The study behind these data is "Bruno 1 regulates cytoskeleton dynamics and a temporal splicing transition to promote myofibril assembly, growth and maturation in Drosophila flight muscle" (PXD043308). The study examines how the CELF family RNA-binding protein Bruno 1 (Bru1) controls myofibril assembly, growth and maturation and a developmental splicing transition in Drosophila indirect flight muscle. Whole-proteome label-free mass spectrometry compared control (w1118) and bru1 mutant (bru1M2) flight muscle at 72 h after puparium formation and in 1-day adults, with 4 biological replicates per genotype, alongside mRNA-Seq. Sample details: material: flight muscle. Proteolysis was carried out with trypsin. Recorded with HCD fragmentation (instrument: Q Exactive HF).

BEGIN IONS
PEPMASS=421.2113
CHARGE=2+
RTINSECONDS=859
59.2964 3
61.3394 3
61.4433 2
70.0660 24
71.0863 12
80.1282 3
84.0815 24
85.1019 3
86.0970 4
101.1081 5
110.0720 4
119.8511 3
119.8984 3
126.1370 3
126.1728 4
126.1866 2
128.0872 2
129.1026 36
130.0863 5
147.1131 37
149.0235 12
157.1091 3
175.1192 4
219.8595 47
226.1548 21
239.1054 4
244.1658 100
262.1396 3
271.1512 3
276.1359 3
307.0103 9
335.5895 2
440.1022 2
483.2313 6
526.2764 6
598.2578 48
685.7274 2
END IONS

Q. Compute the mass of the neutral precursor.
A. Multiplying (m/z − 1.00728) by 2 gives a neutral mass of 840.408 Da.

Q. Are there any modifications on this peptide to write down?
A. No.

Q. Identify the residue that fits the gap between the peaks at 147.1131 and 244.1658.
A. Between the peaks lies a gap of 97.0527, matching proline (P), for which the residue mass is 97.0528.

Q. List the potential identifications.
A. RNPDDPK (confidence 0.98)

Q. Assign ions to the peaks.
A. 244.17 (y2); 598.26 (b5); 147.11 (y1); 129.10 (y1-H2O); 70.07 (immonium P); 84.08 (immonium K-NH3); 226.15 (y2-H2O); 483.23 (b4); 130.09 (y1-NH3); 101.11 (immonium K); 271.15 (b2)

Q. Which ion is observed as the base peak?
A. What appears at m/z 244.1658 is y2, namely the last 2 residues (PK), charge 1+.

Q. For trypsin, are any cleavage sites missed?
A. 1 (after R1).

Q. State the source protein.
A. Stress-induced-phosphoprotein 1 (Stip1, Q9VPN5), residues 339 to 345.